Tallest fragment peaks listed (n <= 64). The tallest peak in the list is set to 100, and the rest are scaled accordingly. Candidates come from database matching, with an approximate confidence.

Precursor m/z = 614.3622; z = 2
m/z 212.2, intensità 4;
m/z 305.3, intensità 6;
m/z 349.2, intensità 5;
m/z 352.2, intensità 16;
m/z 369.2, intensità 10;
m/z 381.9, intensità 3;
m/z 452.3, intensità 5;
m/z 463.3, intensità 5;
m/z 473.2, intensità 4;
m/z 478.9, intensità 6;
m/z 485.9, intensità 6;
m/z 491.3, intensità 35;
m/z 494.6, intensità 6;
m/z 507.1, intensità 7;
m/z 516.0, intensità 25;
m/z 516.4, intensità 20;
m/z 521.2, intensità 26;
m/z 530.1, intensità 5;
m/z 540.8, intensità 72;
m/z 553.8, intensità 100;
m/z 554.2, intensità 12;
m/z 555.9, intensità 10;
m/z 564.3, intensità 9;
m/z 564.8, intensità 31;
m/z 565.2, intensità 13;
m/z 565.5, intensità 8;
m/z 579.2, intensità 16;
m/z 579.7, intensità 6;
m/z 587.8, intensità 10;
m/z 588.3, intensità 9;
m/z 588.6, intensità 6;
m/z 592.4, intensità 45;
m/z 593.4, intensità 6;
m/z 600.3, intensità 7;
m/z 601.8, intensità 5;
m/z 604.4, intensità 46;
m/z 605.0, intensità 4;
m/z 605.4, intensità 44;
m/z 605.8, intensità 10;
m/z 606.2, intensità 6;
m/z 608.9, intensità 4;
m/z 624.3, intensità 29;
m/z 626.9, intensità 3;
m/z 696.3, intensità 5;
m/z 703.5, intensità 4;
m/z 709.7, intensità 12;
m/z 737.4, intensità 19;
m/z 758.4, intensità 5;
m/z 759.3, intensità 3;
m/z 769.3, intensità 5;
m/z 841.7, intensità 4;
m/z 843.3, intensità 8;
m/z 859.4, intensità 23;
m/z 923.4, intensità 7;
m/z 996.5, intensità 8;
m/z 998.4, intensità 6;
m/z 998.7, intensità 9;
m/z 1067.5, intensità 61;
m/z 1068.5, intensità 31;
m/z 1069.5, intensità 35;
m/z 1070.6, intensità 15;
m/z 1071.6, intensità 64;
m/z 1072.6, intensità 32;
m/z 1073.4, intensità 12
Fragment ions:
369.2,y(3)
624.3,y(6)
737.4,y(7)
491.3,b(1)
604.4,b(2)
758.4,b(4)
859.4,b(5)
352.2,y(3)-NH3
452.3,y(4)-H2O
463.3,a(1)
Assignment: (+304.21)-WLPGTPPR [95%]
Calculated monoisotopic mass: 1226.7096 Da | Mass error: +0.2 ppm | From protein: Multidrug resistance protein B (KY5_6679, A0A291QJJ1)

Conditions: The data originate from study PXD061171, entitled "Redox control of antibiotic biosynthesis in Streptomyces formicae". Sample species: Streptomyces formicae. Recorded for this sample: material: whole-cell biomass; medium: SFM agar; time: 5 days growth. Digestion protease: trypsin. The instrument was Orbitrap Eclipse, and the fragmentation method was CID. Fragment m/z values are accurate only to about 0.5.